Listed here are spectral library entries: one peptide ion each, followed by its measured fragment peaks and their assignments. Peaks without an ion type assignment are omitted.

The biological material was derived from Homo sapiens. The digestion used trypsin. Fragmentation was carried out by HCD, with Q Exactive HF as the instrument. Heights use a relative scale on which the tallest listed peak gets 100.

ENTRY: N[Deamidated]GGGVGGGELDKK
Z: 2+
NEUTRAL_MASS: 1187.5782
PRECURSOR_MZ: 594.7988
(803.426 100) <y8+>
(129.103 54) <y1-H2O+>
(358.171 34) <a5+>
(287.098 27) <b4+>
(275.208 26) <y2+>
(147.113 18) <y1+>
(746.402 15) <y7+>
(130.087 11) <y1-NH3+>
(230.078 9) <b3+>
(145.061 9) <a2+>
(902.489 9) <y9+>
(159.076 9) <int(GE-CO)>
(173.056 8) <b2+>
(187.073 7) <int(GE)>
(390.233 5) <y3+>
(259.105 4) <a4+>
(244.130 4) <int(DK)>
(785.410 4) <y8-H2O+>
(503.319 4) <y4+>
(214.119 4) <int(GGV)>
(425.176 4) <b6-H2O+>
(959.504 3) <y10+>
(537.283 3) <y12++>
(689.375 3) <y6+>
(386.165 3) <b5+>
(244.090 3) <int(GGE)>
Confidence: very high

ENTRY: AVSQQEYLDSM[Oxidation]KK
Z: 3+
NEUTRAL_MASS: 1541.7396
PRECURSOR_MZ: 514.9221
(143.118 100) <a2+>
(216.098 36) <int(SQ)>
(136.076 32) <immonium Y>
(171.113 29) <b2+>
(129.102 25) <y1-H2O+>
(624.303 24) <y5+>
(737.388 19) <y6+>
(900.450 19) <y7+>
(509.275 17) <y4+>
(836.449 16) <y7-CH4SO+>
(560.302 15) <y5-CH4SO+>
(240.098 11) <int(QE-H2O)>
(147.113 11) <y1+>
(445.278 11) <y4-CH4SO+>
(965.498 11) <y8-CH4SO+>
(258.109 10) <int(QE)>
(1029.494 10) <y8+>
(169.097 10) <int(VS-H2O)>
(673.389 10) <y6-CH4SO+>
(275.209 10) <y2+>
(344.158 9) <int(SQQ)>
(1093.551 9) <y9-CH4SO+>
(1157.558 9) <y9+>
(1140.532 8) <y9-NH3+>
(130.087 7) <y1-NH3+>
(473.199 5) <int(SQQE)>
(187.107 4) <int(VS)>
(258.144 3) <b3+>
(230.115 3) <int(QE-CO)>
(422.246 3) <y3+>
(1139.551 3) <y9-H2O+>
(198.087 3) <int(SQ-H2O)>
(570.273 2) <y9-H2O++>
Confidence: very high